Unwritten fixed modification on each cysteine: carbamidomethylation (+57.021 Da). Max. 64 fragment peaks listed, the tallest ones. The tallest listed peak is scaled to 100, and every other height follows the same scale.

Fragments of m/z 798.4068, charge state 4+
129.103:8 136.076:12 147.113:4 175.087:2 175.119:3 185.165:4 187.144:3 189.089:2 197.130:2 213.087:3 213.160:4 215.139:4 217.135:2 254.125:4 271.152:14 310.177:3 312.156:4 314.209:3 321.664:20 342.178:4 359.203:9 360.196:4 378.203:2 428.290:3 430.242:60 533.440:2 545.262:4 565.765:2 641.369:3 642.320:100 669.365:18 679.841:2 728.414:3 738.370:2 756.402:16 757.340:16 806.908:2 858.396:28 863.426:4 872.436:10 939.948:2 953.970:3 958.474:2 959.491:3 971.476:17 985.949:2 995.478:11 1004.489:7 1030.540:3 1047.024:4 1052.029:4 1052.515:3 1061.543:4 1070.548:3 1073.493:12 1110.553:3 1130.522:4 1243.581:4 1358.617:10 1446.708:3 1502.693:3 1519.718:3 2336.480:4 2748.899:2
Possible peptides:
#1 NRPTSISW[Oxidation]DGLDSGKLYTLVLTDPDAPSR	0.90
Mods: oxidation on W8
Molecular formula: C139H220N38O48
Monoisotopic mass: 3189.5942 Da
Error: +1.2 ppm
Intensity explained: 85%
Bond coverage: 20 of 28
From protein: Phosphatidylethanolamine-binding protein 1 (PEBP1, P30086)
Species: Homo sapiens
Marked peaks: imm(Y) at 136.076; y1 at 175.119; internal LV-CO at 185.165; internal TL-CO at 187.144; internal TL-H2O at 197.130; internal DP at 213.087; internal LV at 213.160; internal TL at 215.139; b2-NH3 at 254.125; b2 at 271.152; internal TLV at 314.209; y6++ at 321.664; y3-NH3 at 342.178; y3 at 359.203; internal LYT at 378.203; y4 at 430.242; y5 at 545.262; b10++ at 565.765; a6 at 641.369; y6 at 642.320; b6 at 669.365; b7 at 756.402; y7 at 757.340; y8 at 858.396; b16-H2O++ at 863.426; b16++ at 872.436; b17++ at 953.970; b8 at 958.474; y9 at 971.476; b18-H2O++ at 995.478; b18++ at 1004.489; b19-H2O++ at 1052.029; b19-NH3++ at 1052.515; y10 at 1070.548; b9 at 1073.493; b20++ at 1110.553; b10 at 1130.522; b12 at 1358.617; b14 at 1502.693

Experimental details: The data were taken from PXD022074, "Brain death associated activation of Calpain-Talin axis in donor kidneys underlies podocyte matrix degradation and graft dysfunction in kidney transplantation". Taxonomy: Homo sapiens. Conditions of this sample: run type: fraction series; material: kidney cortex biopsy, pooled; fraction: gel slice 20. Cleavage enzyme: trypsin. The measurements were made on Q Exactive HF.